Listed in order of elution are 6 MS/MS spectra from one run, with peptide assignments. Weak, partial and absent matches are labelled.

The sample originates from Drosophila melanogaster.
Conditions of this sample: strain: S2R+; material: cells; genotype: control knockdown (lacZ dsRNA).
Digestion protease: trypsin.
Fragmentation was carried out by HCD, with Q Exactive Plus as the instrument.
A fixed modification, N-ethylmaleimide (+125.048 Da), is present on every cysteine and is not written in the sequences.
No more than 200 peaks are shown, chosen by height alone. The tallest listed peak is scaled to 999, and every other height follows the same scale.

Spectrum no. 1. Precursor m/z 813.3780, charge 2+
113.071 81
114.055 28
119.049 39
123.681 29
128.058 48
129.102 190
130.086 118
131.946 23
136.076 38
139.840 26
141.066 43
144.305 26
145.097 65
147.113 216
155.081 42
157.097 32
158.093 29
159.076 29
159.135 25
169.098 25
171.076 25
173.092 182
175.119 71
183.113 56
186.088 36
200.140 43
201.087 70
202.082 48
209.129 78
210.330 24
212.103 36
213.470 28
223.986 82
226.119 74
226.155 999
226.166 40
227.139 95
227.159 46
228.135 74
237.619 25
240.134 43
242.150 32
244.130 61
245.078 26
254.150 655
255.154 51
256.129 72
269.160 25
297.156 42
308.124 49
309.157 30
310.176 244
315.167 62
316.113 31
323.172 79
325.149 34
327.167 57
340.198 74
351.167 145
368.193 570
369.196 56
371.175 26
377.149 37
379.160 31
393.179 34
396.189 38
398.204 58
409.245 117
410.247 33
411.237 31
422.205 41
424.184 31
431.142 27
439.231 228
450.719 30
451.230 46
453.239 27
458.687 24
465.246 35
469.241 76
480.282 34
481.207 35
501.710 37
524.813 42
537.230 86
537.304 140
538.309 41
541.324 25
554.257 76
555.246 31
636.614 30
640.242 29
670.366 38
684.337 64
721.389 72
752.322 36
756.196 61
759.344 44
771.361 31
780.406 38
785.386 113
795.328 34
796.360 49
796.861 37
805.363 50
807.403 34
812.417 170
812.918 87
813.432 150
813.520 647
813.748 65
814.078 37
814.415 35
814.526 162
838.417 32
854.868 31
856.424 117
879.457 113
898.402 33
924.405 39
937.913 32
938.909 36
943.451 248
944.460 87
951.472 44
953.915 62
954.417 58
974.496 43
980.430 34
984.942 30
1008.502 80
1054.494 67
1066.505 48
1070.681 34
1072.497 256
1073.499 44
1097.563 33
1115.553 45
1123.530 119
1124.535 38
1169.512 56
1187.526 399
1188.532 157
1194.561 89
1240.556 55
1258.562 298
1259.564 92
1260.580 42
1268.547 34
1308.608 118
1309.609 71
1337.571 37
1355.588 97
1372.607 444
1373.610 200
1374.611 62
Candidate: [Delta:H(2)C(2)]-NLNADESATM[Oxidation]GAVYK
Posterior probability: 70%
Interpreted peaks:
113.071,a1+
129.102,y1-H2O+
130.086,y1-NH3+
136.076,Imm-Y
141.066,b1+
145.097,internal AT-CO
147.113,y1+
155.081,internal AT-H2O
158.093,internal NA-CO
159.076,internal SA
173.092,internal AT
186.088,internal NA
200.140,internal LN-CO
226.155,a2+
227.159,a2+ iso1
228.135,internal LN
245.078,internal DE
254.150,b2+
255.154,b2+ iso1
310.176,y2+
316.113,internal ADE
340.198,a3+
351.167,b3-NH3+
368.193,b3+
369.196,b3+ iso1
377.149,internal ATM[Oxidation]G
409.245,y3+
410.247,y3+ iso1
411.237,a4+
422.205,b4-NH3+
439.231,b4+
480.282,y4+
537.230,b5-NH3+
537.304,y5+
538.309,y5+ iso1
554.257,b5+
684.337,y6+
721.389,y7-CH4SO+
752.322,b7-H2O+
785.386,y7+
838.417,y8-H2O+
856.424,y8+
879.457,y9-CH4SO+
924.405,b9-H2O+
943.451,y9+
944.460,y9+ iso1
1008.502,y10-CH4SO+
1054.494,y10-H2O+
1072.497,y10+
1073.499,y10+ iso1
1123.530,y11-CH4SO+
1124.535,y11-CH4SO+ iso1
1169.512,y11-H2O+
1187.526,y11+
1188.532,y11+ iso1
1194.561,y12-CH4SO+
1240.556,y12-H2O+
1258.562,y12+
1259.564,y12+ iso1
1308.608,y13-CH4SO+
1309.609,y13-CH4SO+ iso1
1355.588,y13-NH3+
1372.607,y13+
1373.610,y13+ iso1
1374.611,y13+ iso2

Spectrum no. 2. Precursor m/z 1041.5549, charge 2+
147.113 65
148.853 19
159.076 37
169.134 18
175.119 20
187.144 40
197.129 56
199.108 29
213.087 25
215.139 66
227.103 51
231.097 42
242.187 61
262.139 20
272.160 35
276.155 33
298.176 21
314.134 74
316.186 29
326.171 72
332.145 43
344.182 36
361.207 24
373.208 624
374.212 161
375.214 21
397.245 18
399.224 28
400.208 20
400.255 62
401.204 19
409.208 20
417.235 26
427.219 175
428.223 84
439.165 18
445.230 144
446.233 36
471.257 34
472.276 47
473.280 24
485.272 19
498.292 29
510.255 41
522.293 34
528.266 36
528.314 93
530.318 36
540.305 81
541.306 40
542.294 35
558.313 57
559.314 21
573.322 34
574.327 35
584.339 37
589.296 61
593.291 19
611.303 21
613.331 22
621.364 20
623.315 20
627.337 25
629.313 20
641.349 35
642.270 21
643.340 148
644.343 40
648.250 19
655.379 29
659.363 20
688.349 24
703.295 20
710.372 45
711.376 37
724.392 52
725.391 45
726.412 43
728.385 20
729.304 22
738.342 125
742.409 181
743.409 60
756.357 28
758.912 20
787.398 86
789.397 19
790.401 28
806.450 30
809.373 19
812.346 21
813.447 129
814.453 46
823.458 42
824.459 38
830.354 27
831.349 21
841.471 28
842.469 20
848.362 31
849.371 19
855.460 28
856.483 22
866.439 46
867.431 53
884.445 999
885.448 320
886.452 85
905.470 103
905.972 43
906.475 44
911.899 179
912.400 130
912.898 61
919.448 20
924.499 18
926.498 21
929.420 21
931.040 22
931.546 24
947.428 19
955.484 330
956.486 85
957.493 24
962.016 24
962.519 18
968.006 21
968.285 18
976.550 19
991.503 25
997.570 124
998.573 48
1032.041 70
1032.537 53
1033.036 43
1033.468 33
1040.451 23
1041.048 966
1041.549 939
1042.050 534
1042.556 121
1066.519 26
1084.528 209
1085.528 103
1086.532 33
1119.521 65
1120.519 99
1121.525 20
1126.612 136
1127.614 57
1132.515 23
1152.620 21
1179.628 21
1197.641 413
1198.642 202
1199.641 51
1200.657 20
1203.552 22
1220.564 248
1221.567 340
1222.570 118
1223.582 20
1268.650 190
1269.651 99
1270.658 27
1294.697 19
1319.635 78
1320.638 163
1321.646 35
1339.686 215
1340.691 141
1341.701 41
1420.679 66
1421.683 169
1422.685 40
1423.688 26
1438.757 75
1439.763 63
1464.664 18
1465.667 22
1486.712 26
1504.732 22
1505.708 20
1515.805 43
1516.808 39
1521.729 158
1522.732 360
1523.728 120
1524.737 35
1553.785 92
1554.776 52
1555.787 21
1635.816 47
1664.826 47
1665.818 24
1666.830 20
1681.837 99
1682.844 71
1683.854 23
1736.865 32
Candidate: SALKQDVAALEAPPTGGNVDK picked at isotope +1
Posterior probability: 90%
Modifications: none | Molecular formula: C89H149N25O32
Interpreted peaks:
147.113,y1+
159.076,b2+
199.108,internal PT
242.187,internal LK
262.139,y2+
272.160,b3+
344.182,y3-NH3+
361.207,y3+
400.255,b4+
471.257,internal KQDV
485.272,internal LKQD
528.314,b5+
589.296,y6+
643.340,b6+
644.343,b6+ iso1
724.392,b7-H2O+
725.391,b7-H2O+ iso1
742.409,b7+
743.409,b7+ iso1
787.398,y8+
813.447,b8+
814.453,b8+ iso1
866.439,y9-H2O+
884.445,y9+
885.448,y9+ iso1
886.452,y9+ iso2
905.470,y18++
905.972,y18++ iso1
906.475,y18++ iso2
955.484,y10+
956.486,y10+ iso1
957.493,y10+ iso2
962.016,y19++
962.519,y19++ iso1
997.570,b10+
998.573,b10+ iso1
1032.041,precursor-H2O++
1032.537,precursor-H2O++ iso1
1033.036,precursor-H2O++ iso2
1041.048,precursor++
1041.549,precursor++ iso1
1042.050,precursor++ iso2
1042.556,precursor++ iso3
1066.519,y11-H2O+
1084.528,y11+
1085.528,y11+ iso1
1086.532,y11+ iso2
1126.612,b11+
1127.614,b11+ iso1
1179.628,b12-H2O+
1197.641,b12+
1198.642,b12+ iso1
1199.641,b12+ iso2
1268.650,y13+
1269.651,y13+ iso1
1270.658,y13+ iso2
1294.697,b13+
1339.686,y14+
1340.691,y14+ iso1
1341.701,y14+ iso2
1438.757,y15+
1439.763,y15+ iso1
1553.785,y16+
1554.776,y16+ iso1
1555.787,y16+ iso2
1664.826,y17-NH3+
1665.818,y17-NH3+ iso1
1666.830,y17-NH3+ iso2
1681.837,y17+
1682.844,y17+ iso1
1683.854,y17+ iso2

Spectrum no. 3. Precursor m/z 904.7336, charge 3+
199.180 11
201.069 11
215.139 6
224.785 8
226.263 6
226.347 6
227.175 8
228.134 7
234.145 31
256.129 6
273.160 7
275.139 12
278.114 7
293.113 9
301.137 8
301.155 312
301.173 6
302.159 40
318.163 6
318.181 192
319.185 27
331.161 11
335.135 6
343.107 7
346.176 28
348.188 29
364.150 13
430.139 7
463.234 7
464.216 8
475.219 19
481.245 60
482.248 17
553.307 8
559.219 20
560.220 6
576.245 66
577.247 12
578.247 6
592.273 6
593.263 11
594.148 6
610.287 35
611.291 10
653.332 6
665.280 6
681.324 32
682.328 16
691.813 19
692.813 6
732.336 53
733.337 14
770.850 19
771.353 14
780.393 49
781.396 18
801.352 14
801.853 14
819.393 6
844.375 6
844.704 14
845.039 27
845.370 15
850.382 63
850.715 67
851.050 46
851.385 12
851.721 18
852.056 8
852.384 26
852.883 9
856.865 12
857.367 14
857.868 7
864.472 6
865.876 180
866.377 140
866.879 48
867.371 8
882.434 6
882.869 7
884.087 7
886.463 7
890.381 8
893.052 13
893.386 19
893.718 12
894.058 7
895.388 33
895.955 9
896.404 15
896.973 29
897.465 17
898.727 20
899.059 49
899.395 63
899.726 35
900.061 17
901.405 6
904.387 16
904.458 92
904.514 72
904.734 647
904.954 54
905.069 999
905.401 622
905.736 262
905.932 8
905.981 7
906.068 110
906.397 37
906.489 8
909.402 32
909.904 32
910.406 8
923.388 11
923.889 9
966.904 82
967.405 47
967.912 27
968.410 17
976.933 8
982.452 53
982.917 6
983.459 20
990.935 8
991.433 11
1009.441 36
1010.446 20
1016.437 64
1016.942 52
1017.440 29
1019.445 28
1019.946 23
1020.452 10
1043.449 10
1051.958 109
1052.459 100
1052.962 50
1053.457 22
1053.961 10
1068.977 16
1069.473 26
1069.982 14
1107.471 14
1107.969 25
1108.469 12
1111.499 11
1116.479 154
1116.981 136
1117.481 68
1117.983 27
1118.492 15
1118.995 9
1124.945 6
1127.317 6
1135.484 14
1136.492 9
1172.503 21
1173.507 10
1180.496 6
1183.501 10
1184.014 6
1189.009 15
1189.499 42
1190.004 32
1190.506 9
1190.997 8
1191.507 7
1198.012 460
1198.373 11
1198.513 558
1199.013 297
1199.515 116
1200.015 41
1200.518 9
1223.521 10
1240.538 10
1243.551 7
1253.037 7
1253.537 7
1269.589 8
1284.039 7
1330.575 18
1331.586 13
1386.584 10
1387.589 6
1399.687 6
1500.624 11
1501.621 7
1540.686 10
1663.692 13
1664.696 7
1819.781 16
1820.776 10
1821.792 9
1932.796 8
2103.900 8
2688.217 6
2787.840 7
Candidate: [Delta:H(2)C(2)]-YKYEAVSDERDSAYNYGVCNSK
Posterior probability: 75%
Interpreted peaks:
234.145,y2+
278.114,internal YN
293.113,internal YE
301.155,b2-NH3+
302.159,b2-NH3+ iso1
318.181,b2+
319.185,b2+ iso1
331.161,y3-NH3+
335.135,internal NYG
343.107,internal CN
348.188,y3+
364.150,internal YEA
430.139,internal CNS
463.234,b3-H2O+
464.216,b3-NH3+
481.245,b3+
482.248,b3+ iso1
559.219,y4-NH3+
560.220,y4-NH3+ iso1
576.245,y4+
577.247,y4+ iso1
578.247,y4+ iso2
592.273,b4-H2O+
593.263,b4-NH3+
610.287,b4+
611.291,b4+ iso1
653.332,a5+
681.324,b5+
682.328,b5+ iso1
691.813,b11++
732.336,y6+
733.337,y6+ iso1
770.850,b13++
771.353,b13++ iso1
780.393,b6+
781.396,b6+ iso1
801.352,y13++
801.853,y13++ iso1
852.384,b14++
852.883,b14++ iso1
856.865,y14-H2O++
857.367,y14-H2O++ iso1
857.868,y14-H2O++ iso2
865.876,y14++
866.377,y14++ iso1
866.879,y14++ iso2
898.727,precursor-H2O+++
899.059,precursor-NH3+++
899.395,precursor-NH3+++ iso1
899.726,precursor-NH3+++ iso2
900.061,precursor-NH3+++ iso3
904.734,precursor+++
905.069,precursor+++ iso1
905.401,precursor+++ iso2
905.736,precursor+++ iso3
909.402,b15++
909.904,b15++ iso1
910.406,b15++ iso2
923.388,y15++
923.889,y15++ iso1
966.904,y16++
967.405,y16++ iso1
967.912,y16++ iso2
968.410,y16++ iso3
982.452,b8+
983.459,b8+ iso1
990.935,b16++
991.433,y8-H2O+
1009.441,y8+
1010.446,y8+ iso1
1016.437,y17++
1016.942,y17++ iso1
1017.440,y17++ iso2
1019.445,b17++
1019.946,b17++ iso1
1020.452,b17++ iso2
1043.449,y18-NH3++
1051.958,y18++
1052.459,y18++ iso1
1052.962,y18++ iso2
1053.457,y18++ iso3
1068.977,b18++
1069.473,b18++ iso1
1069.982,b18++ iso2
1107.471,y19-H2O++
1107.969,y19-NH3++
1108.469,y19-NH3++ iso1
1111.499,b9+
1116.479,y19++
1116.981,y19++ iso1
1117.481,y19++ iso2
1117.983,y19++ iso3
1172.503,y9+
1173.507,y9+ iso1
1189.009,y20-H2O++
1189.499,y20-NH3++
1190.004,y20-NH3++ iso1
1190.506,y20-NH3++ iso2
1198.012,y20++
1198.513,y20++ iso1
1199.013,y20++ iso2
1199.515,y20++ iso3
1243.551,y10+
1330.575,y11+
1331.586,y11+ iso1
1540.686,b13+
1932.796,y16+

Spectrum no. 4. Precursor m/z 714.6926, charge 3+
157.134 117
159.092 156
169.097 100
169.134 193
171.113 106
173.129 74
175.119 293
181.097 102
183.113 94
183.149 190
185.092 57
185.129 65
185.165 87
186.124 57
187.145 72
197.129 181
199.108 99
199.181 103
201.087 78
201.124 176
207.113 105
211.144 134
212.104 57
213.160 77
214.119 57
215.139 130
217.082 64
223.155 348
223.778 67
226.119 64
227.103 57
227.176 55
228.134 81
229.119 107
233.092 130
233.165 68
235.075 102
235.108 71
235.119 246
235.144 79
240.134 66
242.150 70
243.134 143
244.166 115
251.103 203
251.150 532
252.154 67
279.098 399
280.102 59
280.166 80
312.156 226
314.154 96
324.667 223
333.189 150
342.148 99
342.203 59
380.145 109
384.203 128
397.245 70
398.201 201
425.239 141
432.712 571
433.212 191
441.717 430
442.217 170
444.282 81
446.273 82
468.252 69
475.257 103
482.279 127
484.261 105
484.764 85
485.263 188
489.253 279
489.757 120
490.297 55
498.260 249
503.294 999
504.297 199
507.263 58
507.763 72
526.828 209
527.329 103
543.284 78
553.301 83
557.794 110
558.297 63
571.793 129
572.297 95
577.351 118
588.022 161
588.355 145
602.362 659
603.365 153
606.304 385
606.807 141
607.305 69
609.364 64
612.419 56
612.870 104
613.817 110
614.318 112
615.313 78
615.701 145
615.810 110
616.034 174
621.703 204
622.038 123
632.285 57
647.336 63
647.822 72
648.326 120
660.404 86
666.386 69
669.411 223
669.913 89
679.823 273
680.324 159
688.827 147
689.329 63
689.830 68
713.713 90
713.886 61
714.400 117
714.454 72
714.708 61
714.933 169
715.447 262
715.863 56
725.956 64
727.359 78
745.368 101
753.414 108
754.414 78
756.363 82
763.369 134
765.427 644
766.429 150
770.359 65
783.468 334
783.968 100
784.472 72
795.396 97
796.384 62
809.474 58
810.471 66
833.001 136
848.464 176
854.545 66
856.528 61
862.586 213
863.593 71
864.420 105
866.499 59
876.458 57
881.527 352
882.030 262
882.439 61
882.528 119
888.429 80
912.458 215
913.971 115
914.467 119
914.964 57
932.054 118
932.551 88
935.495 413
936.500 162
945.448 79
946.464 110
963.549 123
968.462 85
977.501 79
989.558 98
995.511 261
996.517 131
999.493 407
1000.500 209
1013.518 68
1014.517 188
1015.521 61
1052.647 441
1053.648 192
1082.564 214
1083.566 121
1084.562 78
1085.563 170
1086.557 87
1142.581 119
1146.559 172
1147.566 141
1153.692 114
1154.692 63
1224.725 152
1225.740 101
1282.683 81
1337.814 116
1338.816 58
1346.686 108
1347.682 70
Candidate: HLPHYFSLFSM[Oxidation]YVGLGTR picked at isotope +1
Posterior probability: 99%
Modifications: oxidation on M11 | Molecular formula: C101H145N25O25S
Interpreted peaks:
171.113,internal GL
173.129,internal SL-CO
175.119,y1+
183.113,internal SL-H2O
183.149,internal LP-CO
201.124,internal SL
207.113,internal FS-CO
211.144,internal LP
223.155,a2+
228.134,internal GLG
235.075,internal SM[Oxidation]
235.108,internal FS
235.119,internal PH
243.134,b4++
251.150,b2+
252.154,b2+ iso1
324.667,b5++
333.189,y3+
398.201,b6++
432.712,b7-H2O++
433.212,b7-H2O++ iso1
441.717,b7++
442.217,b7++ iso1
446.273,y4+
485.263,b4+
489.253,b8-H2O++
489.757,b8-H2O++ iso1
498.260,b8++
503.294,y5+
504.297,y5+ iso1
571.793,b9++
572.297,b9++ iso1
602.362,y6+
603.365,y6+ iso1
606.304,b10-H2O++
606.807,b10-H2O++ iso1
607.305,b10-H2O++ iso2
615.313,b10++
615.810,b10++ iso1
632.285,internal PHYFS
648.326,b5+
679.823,b11-H2O++
680.324,b11-H2O++ iso1
688.827,b11++
689.329,b11++ iso1
689.830,b11++ iso2
745.368,internal PHYFSL
765.427,y7+
766.429,y7+ iso1
770.359,b12++
795.396,b6+
848.464,y8-CH4SO+
864.420,b7-H2O+
888.429,y15-H2O++
912.458,y8+
935.495,y9-CH4SO+
936.500,y9-CH4SO+ iso1
977.501,b8-H2O+
995.511,b8+
996.517,b8+ iso1
999.493,y9+
1000.500,y9+ iso1
1082.564,y10-CH4SO+
1083.566,y10-CH4SO+ iso1
1084.562,y10-CH4SO+ iso2
1142.581,b9+
1146.559,y10+
1147.566,y10+ iso1
1282.683,y12-CH4SO+
1346.686,y12+
1347.682,y12+ iso1

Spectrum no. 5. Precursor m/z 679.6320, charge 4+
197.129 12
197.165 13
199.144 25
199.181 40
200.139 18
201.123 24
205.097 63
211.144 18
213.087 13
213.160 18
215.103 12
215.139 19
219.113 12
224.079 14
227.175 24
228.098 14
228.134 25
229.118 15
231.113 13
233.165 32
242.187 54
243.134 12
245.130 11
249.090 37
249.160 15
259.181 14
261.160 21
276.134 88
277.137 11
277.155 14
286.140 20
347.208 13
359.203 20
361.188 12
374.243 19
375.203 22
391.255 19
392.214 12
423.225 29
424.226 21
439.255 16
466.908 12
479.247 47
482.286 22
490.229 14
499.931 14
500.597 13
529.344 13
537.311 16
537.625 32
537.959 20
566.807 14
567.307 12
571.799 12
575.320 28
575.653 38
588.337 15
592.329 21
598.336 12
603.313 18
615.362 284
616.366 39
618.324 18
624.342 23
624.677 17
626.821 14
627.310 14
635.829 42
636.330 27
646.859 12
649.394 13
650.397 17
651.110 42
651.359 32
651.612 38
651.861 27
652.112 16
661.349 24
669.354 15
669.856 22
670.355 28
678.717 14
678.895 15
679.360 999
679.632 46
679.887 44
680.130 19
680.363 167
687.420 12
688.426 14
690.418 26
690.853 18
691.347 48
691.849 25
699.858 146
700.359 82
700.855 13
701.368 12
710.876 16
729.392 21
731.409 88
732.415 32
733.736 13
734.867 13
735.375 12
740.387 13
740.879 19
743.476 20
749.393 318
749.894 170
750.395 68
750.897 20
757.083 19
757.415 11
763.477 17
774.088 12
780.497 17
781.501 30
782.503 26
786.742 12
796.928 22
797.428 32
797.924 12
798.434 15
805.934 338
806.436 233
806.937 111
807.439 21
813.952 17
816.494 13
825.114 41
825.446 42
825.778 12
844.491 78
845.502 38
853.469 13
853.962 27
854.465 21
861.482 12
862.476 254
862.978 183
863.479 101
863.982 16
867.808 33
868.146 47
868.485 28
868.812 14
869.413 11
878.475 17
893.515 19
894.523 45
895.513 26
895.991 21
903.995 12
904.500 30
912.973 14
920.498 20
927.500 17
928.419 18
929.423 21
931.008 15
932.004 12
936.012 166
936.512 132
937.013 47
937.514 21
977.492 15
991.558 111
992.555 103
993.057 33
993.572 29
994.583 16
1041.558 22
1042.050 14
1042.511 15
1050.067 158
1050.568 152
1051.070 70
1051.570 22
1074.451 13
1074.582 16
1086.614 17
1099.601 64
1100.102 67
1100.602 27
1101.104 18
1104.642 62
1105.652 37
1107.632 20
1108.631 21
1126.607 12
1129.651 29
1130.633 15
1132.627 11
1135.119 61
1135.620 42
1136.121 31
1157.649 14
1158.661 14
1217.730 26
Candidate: IKGFAVDLFLLVQQQREHLSGSTK picked at isotope +1
Posterior probability: 99%
Modifications: none | Molecular formula: C123H200N34O35
Interpreted peaks:
199.181,internal LL-CO
200.139,internal VQ-CO
201.123,internal LS
205.097,internal GF
213.160,internal LV
215.103,internal VD
219.113,internal FA
227.175,internal LL
228.134,internal VQ
229.118,internal DL
233.165,internal LF-CO
242.187,b2+
261.160,internal LF
276.134,internal GFA
277.137,internal GFA iso1
286.140,internal AVD
374.243,internal LFL
375.203,internal GFAV
392.214,y4+
466.908,y12+++
479.247,y5+
499.931,y13+++
537.625,y14+++
537.959,y14+++ iso1
571.799,y10++
575.320,y15+++
575.653,y15+++ iso1
592.329,y6+
624.342,y16+++
624.677,y16+++ iso1
626.821,y11-H2O++
627.310,y11-NH3++
635.829,y11++
636.330,y11++ iso1
651.110,y23++++
651.359,y23++++ iso1
651.612,y23++++ iso2
651.861,y23++++ iso3
690.853,y12-H2O++
691.347,y12-NH3++
691.849,y12-NH3++ iso1
699.858,y12++
700.359,y12++ iso1
700.855,y12++ iso2
729.392,y7+
731.409,b7+
732.415,b7+ iso1
740.387,y13-H2O++
740.879,y13-NH3++
749.393,y13++
749.894,y13++ iso1
750.395,y13++ iso2
750.897,y13++ iso3
757.083,y20+++
757.415,y20+++ iso1
796.928,y14-H2O++
797.428,y14-NH3++
797.924,y14-NH3++ iso1
798.434,y14-NH3++ iso2
805.934,y14++
806.436,y14++ iso1
806.937,y14++ iso2
807.439,y14++ iso3
816.494,a8+
825.114,y22+++
825.446,y22+++ iso1
825.778,y22+++ iso2
844.491,b8+
845.502,b8+ iso1
853.469,y15-H2O++
853.962,y15-NH3++
854.465,y15-NH3++ iso1
862.476,y15++
862.978,y15++ iso1
863.479,y15++ iso2
863.982,y15++ iso3
867.808,y23+++
868.146,y23+++ iso1
868.485,y23+++ iso2
868.812,y23+++ iso3
927.500,y16-NH3++
936.012,y16++
936.512,y16++ iso1
937.013,y16++ iso2
937.514,y16++ iso3
991.558,b9+
992.555,b9+ iso1
1041.558,y18-NH3++
1050.067,y18++
1050.568,y18++ iso1
1051.070,y18++ iso2
1051.570,y18++ iso3
1099.601,y19++
1100.102,y19++ iso1
1100.602,y19++ iso2
1101.104,y19++ iso3
1104.642,b10+
1105.652,b10+ iso1
1126.607,y20-NH3++
1135.119,y20++
1135.620,y20++ iso1
1136.121,y20++ iso2
1217.730,b11+

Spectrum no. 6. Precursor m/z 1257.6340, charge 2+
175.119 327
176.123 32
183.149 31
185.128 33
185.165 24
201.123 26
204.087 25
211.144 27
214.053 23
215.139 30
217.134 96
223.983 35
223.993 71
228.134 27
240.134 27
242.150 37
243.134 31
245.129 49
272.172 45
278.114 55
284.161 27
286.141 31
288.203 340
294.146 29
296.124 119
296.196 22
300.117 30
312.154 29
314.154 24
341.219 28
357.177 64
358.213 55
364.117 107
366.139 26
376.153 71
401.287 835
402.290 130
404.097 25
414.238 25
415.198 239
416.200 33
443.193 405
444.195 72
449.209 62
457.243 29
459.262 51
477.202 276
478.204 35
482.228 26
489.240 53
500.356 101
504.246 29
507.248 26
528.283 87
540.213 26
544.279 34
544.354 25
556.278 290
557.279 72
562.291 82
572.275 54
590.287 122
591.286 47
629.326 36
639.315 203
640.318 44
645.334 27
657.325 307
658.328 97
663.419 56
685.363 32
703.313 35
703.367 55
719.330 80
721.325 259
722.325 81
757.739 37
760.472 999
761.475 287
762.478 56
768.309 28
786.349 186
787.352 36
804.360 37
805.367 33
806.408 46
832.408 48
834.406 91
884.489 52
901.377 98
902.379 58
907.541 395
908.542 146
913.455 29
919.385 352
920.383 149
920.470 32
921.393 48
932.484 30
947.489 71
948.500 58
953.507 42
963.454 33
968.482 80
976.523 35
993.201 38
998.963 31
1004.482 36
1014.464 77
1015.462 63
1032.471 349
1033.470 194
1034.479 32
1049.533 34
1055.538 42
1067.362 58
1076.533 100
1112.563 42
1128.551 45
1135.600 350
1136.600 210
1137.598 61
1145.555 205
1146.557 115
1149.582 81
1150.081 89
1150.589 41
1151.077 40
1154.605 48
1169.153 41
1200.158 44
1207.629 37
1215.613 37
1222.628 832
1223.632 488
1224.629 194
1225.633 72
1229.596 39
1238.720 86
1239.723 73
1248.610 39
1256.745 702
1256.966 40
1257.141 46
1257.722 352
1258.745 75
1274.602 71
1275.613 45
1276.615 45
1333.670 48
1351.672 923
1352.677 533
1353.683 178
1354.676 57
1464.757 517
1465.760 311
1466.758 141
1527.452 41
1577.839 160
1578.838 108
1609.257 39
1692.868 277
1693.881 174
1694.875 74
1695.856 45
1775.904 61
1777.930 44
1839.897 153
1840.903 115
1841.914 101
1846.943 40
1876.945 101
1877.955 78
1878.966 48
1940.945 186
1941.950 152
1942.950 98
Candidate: QSPFLTM[Oxidation]DLLESCFPYVLIR picked at isotope +1
Posterior probability: 85%
Other contenders: Q[Deamidated]SPFLTM[Oxidation]DLLESCFPYVLIR (15%)
The 1 Da shift has two readings: isotope or deamidation.
Modifications: oxidation on M7 | Molecular formula: C116H177N25O33S2
Interpreted peaks (top candidate):
175.119,y1+
176.123,y1+ iso1
215.139,internal LT
217.134,internal PF-CO
243.134,internal LE
245.129,internal PF
288.203,y2+
296.124,b3-NH3+
358.213,internal PFL
364.117,internal TM[Oxidation]D
376.153,internal M[Oxidation]DL
401.287,y3+
402.290,y3+ iso1
443.193,b4-NH3+
444.195,b4-NH3+ iso1
459.262,internal PFLT
477.202,internal LTM[Oxidation]D
478.204,internal LTM[Oxidation]D iso1
489.240,internal M[Oxidation]DLL
500.356,y4+
556.278,b5-NH3+
557.279,b5-NH3+ iso1
657.325,b6-NH3+
658.328,b6-NH3+ iso1
663.419,y5+
721.325,internal PFLTM[Oxidation]D
722.325,internal PFLTM[Oxidation]D iso1
760.472,y6+
761.475,y6+ iso1
762.478,y6+ iso2
804.360,b7-NH3+
805.367,b7-NH3+ iso1
907.541,y7+
908.542,y7+ iso1
919.385,b8-NH3+
920.383,b8-NH3+ iso1
921.393,b8-NH3+ iso2
1032.471,b9-NH3+
1033.470,b9-NH3+ iso1
1034.479,b9-NH3+ iso2
1135.600,y8+
1136.600,y8+ iso1
1137.598,y8+ iso2
1145.555,b10-NH3+
1146.557,b10-NH3+ iso1
1149.582,y18++
1150.081,y18++ iso1
1150.589,y18++ iso2
1222.628,y9+
1223.632,y9+ iso1
1224.629,y9+ iso2
1225.633,y9+ iso3
1248.610,precursor-NH3++
1274.602,b11-NH3+
1275.613,b11-NH3+ iso1
1276.615,b11-NH3+ iso2
1333.670,y10-H2O+
1351.672,y10+
1352.677,y10+ iso1
1353.683,y10+ iso2
1354.676,y10+ iso3
1464.757,y11+
1465.760,y11+ iso1
1466.758,y11+ iso2
1577.839,y12+
1578.838,y12+ iso1
1692.868,y13+
1693.881,y13+ iso1
1694.875,y13+ iso2
1775.904,y14-CH4SO+
1839.897,y14+
1840.903,y14+ iso1
1841.914,y14+ iso2
1876.945,y15-CH4SO+
1877.955,y15-CH4SO+ iso1
1878.966,y15-CH4SO+ iso2
1940.945,y15+
1941.950,y15+ iso1
1942.950,y15+ iso2